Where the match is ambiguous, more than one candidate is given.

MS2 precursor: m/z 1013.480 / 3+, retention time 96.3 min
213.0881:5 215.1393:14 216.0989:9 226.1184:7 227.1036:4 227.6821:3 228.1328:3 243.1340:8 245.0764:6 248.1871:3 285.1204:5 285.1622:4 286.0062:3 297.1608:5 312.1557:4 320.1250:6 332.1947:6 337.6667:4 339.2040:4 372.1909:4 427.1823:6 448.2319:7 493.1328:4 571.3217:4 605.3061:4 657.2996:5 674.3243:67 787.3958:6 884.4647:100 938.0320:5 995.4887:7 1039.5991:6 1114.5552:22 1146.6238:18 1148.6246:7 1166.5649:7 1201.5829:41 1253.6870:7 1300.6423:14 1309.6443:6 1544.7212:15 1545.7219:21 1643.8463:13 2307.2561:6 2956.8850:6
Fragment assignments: y7+ at 884.4647 | y5+ at 674.3243 | y10+ at 1201.5829 | y9+ at 1114.5552 | y13+ iso1 at 1545.7219 | y13+ at 1544.7212 | y11+ at 1300.6423 | int. NT at 216.0989 | y8-H2O+ at 995.4887 | y3+ at 448.2319 | y20-NH3++ at 1166.5649 | y6+ at 787.3958 | int. DE at 245.0764 | b3-H2O+ at 285.1204 | y5-NH3+ at 657.2996 | int. EP at 227.1036 | y5++ at 337.6667
Leading candidate: TSNTDGIDSFLDKVDEVSTEPIPESWR at M+1, highly likely, 90%
Mods: none; Formula: C131H201N33O50; Calculated monoisotopic mass: 3036.4200 Da; Matched intensity: 67%; Backbone bonds with an ion: 8 of 26; From protein: Long-chain fatty acid transport protein 2 (SLC27A2, O14975); Residues: 185-211; Protein's organism: Homo sapiens; Neutral mass: 3037.418 Da (M+1 peak); Residues the ladder does not order: T1-V14, D15-E16, T19-E20, P23-E24, S25-R27

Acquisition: Source organism: Homo sapiens. Sample details: method: shotgun proteomics, Q Exactive. Protease: trypsin. MS2 fragmentation method: HCD.